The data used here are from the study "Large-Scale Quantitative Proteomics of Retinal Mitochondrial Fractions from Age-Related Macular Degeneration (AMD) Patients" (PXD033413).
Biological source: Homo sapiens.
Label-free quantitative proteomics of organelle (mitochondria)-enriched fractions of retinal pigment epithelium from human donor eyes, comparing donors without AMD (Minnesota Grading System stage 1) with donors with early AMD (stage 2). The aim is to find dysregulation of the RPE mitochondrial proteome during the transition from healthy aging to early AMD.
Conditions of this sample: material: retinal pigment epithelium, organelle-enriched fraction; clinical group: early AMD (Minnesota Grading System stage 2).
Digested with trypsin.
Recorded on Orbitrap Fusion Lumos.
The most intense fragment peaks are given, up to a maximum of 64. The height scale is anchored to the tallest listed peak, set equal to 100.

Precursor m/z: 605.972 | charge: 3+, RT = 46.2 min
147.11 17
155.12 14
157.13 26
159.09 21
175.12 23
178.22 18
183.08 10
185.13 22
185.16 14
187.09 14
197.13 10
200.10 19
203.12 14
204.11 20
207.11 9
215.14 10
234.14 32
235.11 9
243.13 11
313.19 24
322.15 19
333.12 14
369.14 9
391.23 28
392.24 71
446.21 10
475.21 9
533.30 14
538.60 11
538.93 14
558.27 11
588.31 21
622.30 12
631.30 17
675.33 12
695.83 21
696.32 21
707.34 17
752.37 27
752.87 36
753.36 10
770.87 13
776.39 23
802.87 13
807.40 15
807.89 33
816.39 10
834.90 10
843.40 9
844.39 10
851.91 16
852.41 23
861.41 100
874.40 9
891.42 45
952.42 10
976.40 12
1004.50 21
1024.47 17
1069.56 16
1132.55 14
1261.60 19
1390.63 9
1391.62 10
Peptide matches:
1. IAQLEEQLDNETKER | 99%
Modifications: none | Monoisotopic mass: 1814.9010 Da | Cleavages seen: 11 of 14 | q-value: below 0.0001 | Neutral mass: 1814.894 Da
Peaks accounted for: y7 (891.42), y12 2+ 13C (752.87), y13-NH3 2+ (807.89), y12 2+ (752.37), a2 (157.13), b3 (313.19), y14 2+ 13C (852.41), y1 (175.12), y6 (776.39), b2 (185.13), y8 (1004.50), y11 2+ 13C (696.32), y11 2+ (695.83), y10 (1261.60), y10 2+ (631.30), y14 2+ (851.91), y13-H2O 2+ (807.40), y9 (1132.55), y4 (533.30), y10-H2O 2+ (622.30), y9-NH3 2+ (558.27), y13 2+ (816.39), y7 2+ (446.21), y11 (1390.63), y7-NH3 (874.40), y14-NH3 2+ (843.40)